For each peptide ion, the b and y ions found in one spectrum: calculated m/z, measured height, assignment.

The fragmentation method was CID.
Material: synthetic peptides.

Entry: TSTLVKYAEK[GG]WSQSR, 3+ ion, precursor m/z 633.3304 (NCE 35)
(1105.5385 10) "y8";
(1034.5013 20) "y7";
(993.5251 100) "b9";
(905.4588 60) "y6";
(898.9681 90) "y14^2";
(864.4825 90) "b8";
(862.4361 30) "b14^2";
(855.4521 999) "y13^2";
(818.9201 60) "b13^2";
(804.9283 390) "y12^2";
(793.4454 40) "b7";
(754.8908 80) "b12^2";
(748.3862 599) "y11^2";
(711.3748 160) "b11^2";
(698.8521 270) "y10^2";
(663.3209 390) "y5";
(618.3351 180) "b10^2";
(553.2729 40) "y8^2";
(517.7543 80) "y7^2";
(502.2871 60) "b5";
(477.2416 509) "y4";
(453.2330 190) "y6^2";
(403.2187 40) "b4";
(397.2263 10) "b7^2";
(390.2096 120) "y3";
(332.1641 10) "y5^2";
(290.1347 20) "b3";
(262.1510 70) "y2";
(189.0870 20) "b2"

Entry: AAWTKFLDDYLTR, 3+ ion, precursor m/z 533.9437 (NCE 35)
(1048.5098 20) "b9";
(933.4828 20) "b8";
(818.4559 20) "b7";
(782.3679 61) "y6";
(764.8934 61) "y12^2";
(729.3748 999) "y11^2";
(705.3719 20) "b6";
(667.3409 61) "y5";
(662.8323 31) "b11^2";
(636.3351 245) "y10^2";
(606.2902 41) "b10^2";
(585.8113 102) "y9^2";
(552.3140 71) "y4";
(524.7585 20) "b9^2";
(521.7639 61) "y8^2";
(467.2451 51) "b8^2";
(448.2296 20) "y7^2";
(430.2085 41) "b4";
(409.7316 31) "b7^2";
(391.6876 31) "y6^2";
(389.2507 184) "y3";
(334.1741 20) "y5^2";
(329.1608 41) "b3";
(276.1666 71) "y2";
(175.1190 10) "y1"

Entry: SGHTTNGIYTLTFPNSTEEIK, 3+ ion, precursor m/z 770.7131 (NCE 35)
(1393.6747 30) "b13";
(1278.6576 10) "y11";
(1246.6062 40) "b12";
(1165.5735 220) "y10";
(1145.5586 30) "b11";
(1083.5393 120) "y19^2";
(1082.5133 230) "b20^2";
(1064.5259 250) "y9";
(1032.4745 40) "b10";
(1025.9713 70) "b19^2";
(1015.0098 30) "y18^2";
(964.4860 20) "y17^2";
(961.4500 40) "b18^2";
(931.4268 40) "b9";
(917.4575 999) "y8";
(846.4048 20) "b16^2";
(820.4047 40) "y7";
(745.8674 20) "b14^2";
(706.3618 20) "y6";
(697.3409 230) "b13^2";
(690.3563 40) "y12^2";
(639.8325 40) "y11^2";
(623.8068 140) "b12^2";
(619.3297 10) "y5";
(598.2579 20) "b6";
(532.7666 70) "y9^2";
(518.2820 20) "y4";
(516.7409 30) "b10^2";
(466.2170 10) "b9^2";
(459.2324 170) "y8^2";
(389.2395 10) "y3";
(260.1969 10) "y2"